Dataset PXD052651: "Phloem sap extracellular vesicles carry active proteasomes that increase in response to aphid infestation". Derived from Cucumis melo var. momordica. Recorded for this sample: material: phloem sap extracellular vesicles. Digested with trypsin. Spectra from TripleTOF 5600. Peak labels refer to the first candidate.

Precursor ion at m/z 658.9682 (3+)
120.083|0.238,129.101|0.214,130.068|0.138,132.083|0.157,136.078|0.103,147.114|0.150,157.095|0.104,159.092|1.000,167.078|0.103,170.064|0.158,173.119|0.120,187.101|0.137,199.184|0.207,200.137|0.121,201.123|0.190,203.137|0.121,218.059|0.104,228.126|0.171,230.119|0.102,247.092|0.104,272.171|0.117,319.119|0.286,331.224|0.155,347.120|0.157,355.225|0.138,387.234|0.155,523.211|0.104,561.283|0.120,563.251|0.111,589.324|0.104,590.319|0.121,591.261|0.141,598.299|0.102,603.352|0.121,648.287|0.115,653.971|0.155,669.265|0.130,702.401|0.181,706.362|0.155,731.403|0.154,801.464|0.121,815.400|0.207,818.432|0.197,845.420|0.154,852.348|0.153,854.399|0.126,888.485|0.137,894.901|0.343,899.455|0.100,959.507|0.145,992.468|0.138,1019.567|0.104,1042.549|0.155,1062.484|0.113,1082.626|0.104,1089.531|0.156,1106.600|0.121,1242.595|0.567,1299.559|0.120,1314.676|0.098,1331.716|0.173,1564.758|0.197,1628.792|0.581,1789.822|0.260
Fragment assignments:
147.114	y1
159.092	Imm-W
201.123	y2-17
319.119	a2
347.120	b2
589.324	y5
702.401	y6
801.464	y7
894.901	y16(2+)
1089.531	y10-17
1314.676	y12
1628.792	y15
Peptide: WC(+57.02)GPC(+57.02)HAM(+15.99)ASVLEELAK, probable, 90%
PTMs: carbamidomethylation on C2, carbamidomethylation on C5 and oxidation on M8
Molecular formula: C84H131N23O26S3
Precursor error: +1.5 ppm
Measured neutral mass: 1973.883 Da